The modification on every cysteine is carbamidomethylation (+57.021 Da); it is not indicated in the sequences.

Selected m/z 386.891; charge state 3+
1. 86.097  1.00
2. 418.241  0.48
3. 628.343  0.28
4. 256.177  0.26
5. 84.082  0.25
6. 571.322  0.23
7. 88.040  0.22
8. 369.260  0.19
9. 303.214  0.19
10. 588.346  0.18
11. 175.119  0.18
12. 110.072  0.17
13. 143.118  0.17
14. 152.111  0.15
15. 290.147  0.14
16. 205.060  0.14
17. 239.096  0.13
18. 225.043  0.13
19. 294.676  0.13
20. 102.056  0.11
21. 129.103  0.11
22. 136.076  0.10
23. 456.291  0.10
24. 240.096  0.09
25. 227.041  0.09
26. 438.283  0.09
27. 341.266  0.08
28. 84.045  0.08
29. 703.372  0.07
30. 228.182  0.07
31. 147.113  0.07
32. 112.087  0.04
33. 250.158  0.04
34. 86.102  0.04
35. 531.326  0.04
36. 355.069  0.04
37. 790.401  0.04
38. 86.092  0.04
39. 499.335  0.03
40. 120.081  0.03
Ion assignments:
84.082  imm K-NH3
86.097  imm L/I
88.040  imm D
112.087  imm R-NH3
129.103  y1-H2O
147.113  y1
152.111  y2^2
228.182  a2
256.177  b2
294.676  y5^2
303.214  y2
341.266  a3
369.260  b3
418.241  y3
438.283  b4-H2O
456.291  b4
531.326  y4
571.322  b5
588.346  y5
628.343  b6
703.372  y6
790.401  y7
Potential peptides:
1) RVLSDGIDRK: 99%
Mods: none
Formula: C48H87N17O16
Monoisotopic mass: 1157.6517 Da
Taxon: Paracoccus denitrificans
Neutral mass: 1157.651 Da
Order not shown by the fragments: R1-V2

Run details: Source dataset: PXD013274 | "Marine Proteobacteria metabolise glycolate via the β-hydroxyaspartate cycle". The origin of the sample is Paracoccus denitrificans PD1222. The sample: strain: PD1222; material: cells; time: mid-exponential phase; extract: SDS lysate, tryptic peptides (SP3). Digestion of the proteins employed trypsin. The mass spectrometer was Q Exactive.